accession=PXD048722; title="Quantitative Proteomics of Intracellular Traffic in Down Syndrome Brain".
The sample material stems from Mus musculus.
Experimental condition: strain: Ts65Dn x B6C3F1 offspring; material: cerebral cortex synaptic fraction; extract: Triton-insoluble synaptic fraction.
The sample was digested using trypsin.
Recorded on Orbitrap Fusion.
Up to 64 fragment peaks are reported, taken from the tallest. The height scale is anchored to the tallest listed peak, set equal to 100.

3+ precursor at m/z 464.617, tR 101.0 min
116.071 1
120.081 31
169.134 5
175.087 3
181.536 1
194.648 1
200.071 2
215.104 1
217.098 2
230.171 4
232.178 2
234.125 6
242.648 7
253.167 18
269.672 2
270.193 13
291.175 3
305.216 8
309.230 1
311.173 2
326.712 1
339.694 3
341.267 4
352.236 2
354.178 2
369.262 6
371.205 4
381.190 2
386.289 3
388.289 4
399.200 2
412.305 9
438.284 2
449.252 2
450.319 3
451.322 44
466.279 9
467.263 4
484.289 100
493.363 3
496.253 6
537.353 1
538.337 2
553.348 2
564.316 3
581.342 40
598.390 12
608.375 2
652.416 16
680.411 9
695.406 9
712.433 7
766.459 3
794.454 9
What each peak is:
- b4+, 484.289
- y1+, 451.322
- b5+, 581.342
- immonium F, 120.081
- b2-NH3+, 253.167
- a6+, 652.416
- b2+, 270.193
- y2+, 598.390
- y3-NH3+, 695.406
- b7+, 794.454
- b6+, 680.411
- b4-H2O+, 466.279
- tag ion, 305.216
- b4++, 242.648
- y3+, 712.433
- b3+, 369.262
- a3+, 341.267
- b4-NH3+, 467.263
- internal RVD, 371.205
- b5-NH3+, 564.316
- a7+, 766.459
- b5++, 291.175
- a5+, 553.348
- internal PVN, 311.173
- b3-NH3+, 352.236
- internal VD, 215.104
Candidates:
* LRVDPVNFK(tmtpro)	0.99
Modifications: a TMTpro tag on K9; Monoisotopic mass: 1390.8257 Da; Cleavages seen: 7 of 8; Observed mass: 1390.829 Da